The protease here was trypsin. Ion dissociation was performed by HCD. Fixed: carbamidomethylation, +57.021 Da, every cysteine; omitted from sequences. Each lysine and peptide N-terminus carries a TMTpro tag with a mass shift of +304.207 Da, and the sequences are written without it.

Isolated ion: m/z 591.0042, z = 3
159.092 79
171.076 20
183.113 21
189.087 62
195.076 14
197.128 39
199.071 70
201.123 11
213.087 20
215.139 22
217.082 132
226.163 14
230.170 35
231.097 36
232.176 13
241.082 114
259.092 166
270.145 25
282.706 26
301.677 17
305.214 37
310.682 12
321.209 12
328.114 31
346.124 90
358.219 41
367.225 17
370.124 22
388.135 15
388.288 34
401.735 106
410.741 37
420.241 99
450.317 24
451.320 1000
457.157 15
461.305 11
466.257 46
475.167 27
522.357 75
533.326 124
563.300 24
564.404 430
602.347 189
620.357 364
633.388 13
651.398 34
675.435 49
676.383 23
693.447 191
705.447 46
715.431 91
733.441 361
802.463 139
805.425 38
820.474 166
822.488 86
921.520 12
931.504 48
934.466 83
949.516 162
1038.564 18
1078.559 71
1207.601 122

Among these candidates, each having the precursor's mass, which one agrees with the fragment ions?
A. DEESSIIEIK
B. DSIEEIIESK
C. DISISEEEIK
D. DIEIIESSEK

C
The number of matched b and y ions is 9 for A, 5 for B, 16 for C and 5 for D.

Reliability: high, 99%
Annotated peaks: int(IS-H2O) (183.113) | int(SE-CO) (189.087) | int(SE-H2O) (199.071) | int(IS) (201.123) | int(SE) (217.082) | y1(2+) (226.163) | int(EE-CO) (231.097) | int(EE-H2O) (241.082) | int(EE) (259.092) | y2(2+) (282.706) | intact tag (305.214) | int(SEE-H2O) (328.114) | int(SEE) (346.124) | int(EEE-H2O) (370.124) | int(EEE) (388.135) | b1 (420.241) | y1 (451.320) | int(SEEE) (475.167) | b2 (533.326) | y2 (564.404) | b3-H2O (602.347) | b3 (620.357) | y3-H2O (675.435) | y9(2+) (676.383) | y3 (693.447) | a4 (705.447) | b4-H2O (715.431) | b4 (733.441) | b5-H2O (802.463) | b5 (820.474) | y4 (822.488) | a6 (921.520) | b6-H2O (931.504) | b6 (949.516) | y6 (1038.564) | b7 (1078.559) | b8 (1207.601)